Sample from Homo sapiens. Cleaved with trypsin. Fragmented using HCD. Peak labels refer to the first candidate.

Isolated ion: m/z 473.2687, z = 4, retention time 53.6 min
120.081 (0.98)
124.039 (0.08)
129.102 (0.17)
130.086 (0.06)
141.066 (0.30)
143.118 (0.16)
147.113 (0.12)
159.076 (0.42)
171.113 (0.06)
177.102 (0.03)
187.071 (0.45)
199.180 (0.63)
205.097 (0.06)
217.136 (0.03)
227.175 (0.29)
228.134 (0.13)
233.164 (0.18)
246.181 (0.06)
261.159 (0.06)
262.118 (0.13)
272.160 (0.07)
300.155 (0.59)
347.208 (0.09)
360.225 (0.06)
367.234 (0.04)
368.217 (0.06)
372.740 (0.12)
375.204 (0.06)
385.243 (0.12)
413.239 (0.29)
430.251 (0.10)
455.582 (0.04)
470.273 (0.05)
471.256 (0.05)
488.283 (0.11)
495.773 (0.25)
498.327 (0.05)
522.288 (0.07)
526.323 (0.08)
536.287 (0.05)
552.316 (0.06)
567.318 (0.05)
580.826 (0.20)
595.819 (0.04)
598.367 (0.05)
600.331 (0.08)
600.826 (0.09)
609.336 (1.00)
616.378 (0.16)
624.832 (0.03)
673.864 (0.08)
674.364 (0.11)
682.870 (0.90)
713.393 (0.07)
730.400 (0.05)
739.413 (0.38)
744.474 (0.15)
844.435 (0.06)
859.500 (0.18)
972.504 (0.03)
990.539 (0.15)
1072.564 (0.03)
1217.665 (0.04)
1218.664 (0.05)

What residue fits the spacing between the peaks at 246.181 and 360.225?
Here the gap is 114.044, a match for asparagine (N) with its residue mass of 114.043.

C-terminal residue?
Lysine (K).

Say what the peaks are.
imm F (120.081); y1-H2O (129.102); y1-NH3 (130.086); int(GL-CO) (143.118); y1 (147.113); a2 (159.076); int(GL) (171.113); int(FG-CO) (177.102); b2 (187.071); int(LI-CO) (199.180); int(FG) (205.097); int(LI) (227.175); int(GGL) (228.134); int(IF-CO) (233.164); y2 (246.181); int(IF) (261.159); int(FGG) (262.118); a3 (272.160); b3 (300.155); y3 (360.225); y6++ (372.740); int(IFGG) (375.204); a4 (385.243); b4 (413.239); y7++ (430.251); y12+++ (455.582); y4-H2O (470.273); y4-NH3 (471.256); y4 (488.283); y8++ (495.773); a5 (498.327); b5 (526.323); y9++ (552.316); y10++ (580.826); y11-H2O++ (600.331); y11-NH3++ (600.826); y11++ (609.336); y5 (616.378); y12-H2O++ (673.864); y12-NH3++ (674.364); y12++ (682.870); y13++ (739.413); y6 (744.474); y7 (859.500); y8 (990.539); y11 (1217.665); y11 isotope (1218.664)

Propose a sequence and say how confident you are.
1. GELIIFGGLMDKKQNVK, 99%